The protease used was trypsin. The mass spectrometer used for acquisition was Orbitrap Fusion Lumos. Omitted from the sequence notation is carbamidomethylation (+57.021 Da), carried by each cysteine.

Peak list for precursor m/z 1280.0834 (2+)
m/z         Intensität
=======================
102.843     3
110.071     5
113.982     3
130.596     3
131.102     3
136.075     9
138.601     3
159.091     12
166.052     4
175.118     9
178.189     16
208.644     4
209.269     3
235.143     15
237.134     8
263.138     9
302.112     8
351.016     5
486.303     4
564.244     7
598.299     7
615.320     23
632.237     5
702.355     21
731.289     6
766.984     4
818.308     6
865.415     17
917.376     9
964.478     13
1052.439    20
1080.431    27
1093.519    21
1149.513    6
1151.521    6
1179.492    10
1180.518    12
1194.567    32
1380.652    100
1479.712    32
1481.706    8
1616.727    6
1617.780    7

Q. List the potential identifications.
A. YVWDYTDHVWTEVYSPSQQR
Confidence: 99%
Could also be: none

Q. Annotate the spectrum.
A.
110.071  imm(H)
136.075  imm(Y)
159.091  imm(W)
175.118  y(1)
235.143  a(2)
237.134  internal HV
263.138  b(2)
302.112  internal WD
564.244  b(4)
598.299  y(5)-NH3
615.320  y(5)
702.355  y(6)
865.415  y(7)
964.478  y(8)
1052.439  a(8)
1080.431  b(8)
1093.519  y(9)
1179.492  b(9)
1194.567  y(10)
1380.652  y(11)
1479.712  y(12)